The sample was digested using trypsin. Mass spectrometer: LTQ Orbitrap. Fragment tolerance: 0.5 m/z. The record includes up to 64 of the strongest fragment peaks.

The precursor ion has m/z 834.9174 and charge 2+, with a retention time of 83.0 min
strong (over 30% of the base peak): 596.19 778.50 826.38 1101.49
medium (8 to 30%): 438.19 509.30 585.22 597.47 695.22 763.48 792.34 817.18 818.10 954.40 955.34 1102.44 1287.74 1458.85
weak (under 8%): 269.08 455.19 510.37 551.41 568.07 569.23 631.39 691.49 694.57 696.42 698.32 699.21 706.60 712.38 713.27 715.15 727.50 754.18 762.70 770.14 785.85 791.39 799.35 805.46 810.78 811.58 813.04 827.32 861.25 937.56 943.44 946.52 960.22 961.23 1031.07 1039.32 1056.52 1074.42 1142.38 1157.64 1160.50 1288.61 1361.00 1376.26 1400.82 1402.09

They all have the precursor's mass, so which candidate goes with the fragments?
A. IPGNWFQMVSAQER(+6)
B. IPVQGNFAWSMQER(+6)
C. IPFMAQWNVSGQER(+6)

Candidate A. Series b and y, matched ions: 15 for A, 5 for B and 3 for C.

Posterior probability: 0.99
Peak identities: 438.19 -> y3; 509.30 -> y4; 510.37 -> y4 13C; 568.07 -> b5; 569.23 -> b5 13C; 596.19 -> y5; 695.22 -> y6; 698.32 -> b6-NH3; 699.21 -> b6-NH3 13C; 715.15 -> b6; 778.50 -> y13++; 826.38 -> y7; 827.32 -> y7 13C; 954.40 -> y8; 955.34 -> y8 13C; 1056.52 -> b9-NH3; 1101.49 -> y9; 1102.44 -> y9 13C; 1142.38 -> b10-H2O; 1160.50 -> b10; 1287.74 -> y10; 1288.61 -> y10 13C; 1458.85 -> y12